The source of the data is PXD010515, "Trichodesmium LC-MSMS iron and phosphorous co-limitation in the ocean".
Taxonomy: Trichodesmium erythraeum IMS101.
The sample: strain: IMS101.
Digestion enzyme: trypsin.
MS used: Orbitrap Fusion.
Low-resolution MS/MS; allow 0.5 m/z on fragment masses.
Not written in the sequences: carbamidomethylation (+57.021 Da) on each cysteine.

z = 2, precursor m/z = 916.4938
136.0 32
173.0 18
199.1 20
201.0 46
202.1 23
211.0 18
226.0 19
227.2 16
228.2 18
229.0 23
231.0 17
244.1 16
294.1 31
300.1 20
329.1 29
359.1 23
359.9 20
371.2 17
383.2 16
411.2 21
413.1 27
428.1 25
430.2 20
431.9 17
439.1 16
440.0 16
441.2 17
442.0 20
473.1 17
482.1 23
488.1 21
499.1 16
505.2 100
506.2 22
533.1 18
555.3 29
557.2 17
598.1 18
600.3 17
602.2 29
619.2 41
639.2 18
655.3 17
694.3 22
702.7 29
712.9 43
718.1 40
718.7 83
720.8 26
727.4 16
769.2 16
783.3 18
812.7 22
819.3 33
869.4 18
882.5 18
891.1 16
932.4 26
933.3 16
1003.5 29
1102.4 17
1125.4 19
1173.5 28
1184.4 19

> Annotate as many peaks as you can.
294.1 y2 | 505.2 y4 | 619.2 y5 | 819.3 y7 | 932.4 y8 | 1003.5 y9 | 1173.5 y11 | 201.0 b2 | 300.1 b3 | 488.1 y4-NH3 | 602.2 y5-NH3 | 383.2 b4-H2O | 173.0 a2 | 506.2 y4 M+1 | 933.3 y8 M+1

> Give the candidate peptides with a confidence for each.
SLVTEEGLALSLNPNFK (prob. 99%)

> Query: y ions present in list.
y2, y4, y5, y7, y8, y9 and y11.